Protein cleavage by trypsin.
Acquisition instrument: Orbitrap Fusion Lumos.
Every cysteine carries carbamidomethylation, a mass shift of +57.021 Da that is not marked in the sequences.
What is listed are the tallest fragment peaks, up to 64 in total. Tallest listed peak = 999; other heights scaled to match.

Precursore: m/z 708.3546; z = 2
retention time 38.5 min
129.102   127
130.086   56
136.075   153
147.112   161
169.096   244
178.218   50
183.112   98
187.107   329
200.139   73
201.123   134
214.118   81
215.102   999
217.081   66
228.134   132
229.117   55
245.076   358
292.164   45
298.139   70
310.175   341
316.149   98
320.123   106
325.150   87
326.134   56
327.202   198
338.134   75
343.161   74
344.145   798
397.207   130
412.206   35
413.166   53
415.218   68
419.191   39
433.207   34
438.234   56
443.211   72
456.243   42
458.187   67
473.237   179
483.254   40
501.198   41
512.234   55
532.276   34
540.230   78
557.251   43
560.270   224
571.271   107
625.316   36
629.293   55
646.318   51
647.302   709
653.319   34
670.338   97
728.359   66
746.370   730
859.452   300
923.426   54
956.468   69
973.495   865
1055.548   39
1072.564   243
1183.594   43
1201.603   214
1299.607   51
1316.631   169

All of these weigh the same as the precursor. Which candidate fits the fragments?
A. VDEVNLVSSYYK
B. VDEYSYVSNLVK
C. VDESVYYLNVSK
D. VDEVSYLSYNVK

A

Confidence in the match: very strong
Fragment matches: 215.102 b2 | 973.495 y8 | 344.145 b3 | 746.370 y6 | 647.302 y5 | 245.076 int DE | 310.175 y2 | 187.107 a2 | 859.452 y7 | 1072.564 y9 | 560.270 y4 | 1201.603 y10 | 327.202 int VNL | 473.237 y3 | 1316.631 y11 | 147.112 y1 | 136.075 imm(Y) | 201.123 int EV-28 | 228.134 int NL | 129.102 y1-18 | 320.123 int SSY-18 | 316.149 a3 | 670.338 b6 | 325.150 int EVN-18 | 214.118 int VN | 540.230 b5-17 | 338.134 int SSY | 343.161 int EVN | 200.139 int NL-28 | 443.211 b4 | 956.468 y8-17 | 415.218 a4 | 458.187 int DEVN | 728.359 y6-18 | 217.081 int DE-28 | 130.086 y1-17 | 326.134 b3-18 | 629.293 y5-18 | 229.117 int EV | 1299.607 y11-17 | 292.164 y2-18 | 1183.594 y10-18 | 557.251 b5 | 456.243 int EVNL | 501.198 int SSYY